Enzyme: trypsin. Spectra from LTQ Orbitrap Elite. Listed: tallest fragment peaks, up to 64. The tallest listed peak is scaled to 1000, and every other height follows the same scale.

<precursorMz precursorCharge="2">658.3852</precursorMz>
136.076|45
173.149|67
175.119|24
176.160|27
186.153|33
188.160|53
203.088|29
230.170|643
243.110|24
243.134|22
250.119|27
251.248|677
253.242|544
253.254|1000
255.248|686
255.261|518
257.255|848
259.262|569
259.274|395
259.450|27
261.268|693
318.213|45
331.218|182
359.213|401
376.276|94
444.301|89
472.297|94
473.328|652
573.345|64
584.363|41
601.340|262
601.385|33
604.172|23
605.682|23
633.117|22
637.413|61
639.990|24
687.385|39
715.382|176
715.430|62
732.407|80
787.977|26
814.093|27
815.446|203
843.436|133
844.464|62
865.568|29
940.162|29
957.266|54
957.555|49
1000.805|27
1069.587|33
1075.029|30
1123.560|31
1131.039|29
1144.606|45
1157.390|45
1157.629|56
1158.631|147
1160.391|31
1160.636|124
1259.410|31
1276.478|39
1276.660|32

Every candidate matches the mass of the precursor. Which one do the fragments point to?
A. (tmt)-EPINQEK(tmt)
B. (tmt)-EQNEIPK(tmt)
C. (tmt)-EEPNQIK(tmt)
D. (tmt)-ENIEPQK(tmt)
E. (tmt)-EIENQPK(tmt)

Which one? E, (tmt)-EIENQPK(tmt). How many b and y ions match? 3 for A, 5 for B, 3 for C, 5 for D and 10 for E.

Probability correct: 99%
Labelled peaks:
- 376.28: y1
- 473.33: y2
- 601.39: y3
- 715.43: y4
- 957.56: y6
- 359.21: b1
- 472.30: b2
- 601.34: b3
- 715.38: b4
- 843.44: b5
- 584.36: y3-NH3
- 331.22: a1
- 444.30: a2
- 573.35: a3
- 687.39: a4
- 815.45: a5
- 230.17: tag ion